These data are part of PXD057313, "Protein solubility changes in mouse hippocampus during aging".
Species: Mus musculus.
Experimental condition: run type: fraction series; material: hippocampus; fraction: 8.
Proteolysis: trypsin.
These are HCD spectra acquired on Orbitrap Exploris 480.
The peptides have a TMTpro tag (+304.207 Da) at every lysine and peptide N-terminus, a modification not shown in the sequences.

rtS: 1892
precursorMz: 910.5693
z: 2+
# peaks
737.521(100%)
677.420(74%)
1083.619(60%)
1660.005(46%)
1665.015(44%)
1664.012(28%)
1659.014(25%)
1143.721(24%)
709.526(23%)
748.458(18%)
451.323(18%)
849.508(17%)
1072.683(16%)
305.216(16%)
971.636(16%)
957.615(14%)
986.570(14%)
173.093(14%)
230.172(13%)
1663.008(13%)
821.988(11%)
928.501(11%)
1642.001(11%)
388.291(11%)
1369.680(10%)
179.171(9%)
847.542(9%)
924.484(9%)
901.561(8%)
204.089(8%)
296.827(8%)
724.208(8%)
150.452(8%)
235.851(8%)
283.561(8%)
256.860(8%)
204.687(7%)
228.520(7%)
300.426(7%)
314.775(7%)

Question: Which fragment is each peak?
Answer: 451.32 y1, 677.42 y3, 748.46 y4, 849.51 y5, 986.57 y6, 1083.62 y7, 737.52 b1, 971.64 b3, 1072.68 b4, 1143.72 b5, 709.53 a1, 901.56 prec-H2O++, 173.09 int TA, 305.22 cleaved tag

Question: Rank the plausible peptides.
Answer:
1. KPHTAPEK - 0.99

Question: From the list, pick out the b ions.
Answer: b1, b3, b4 and b5.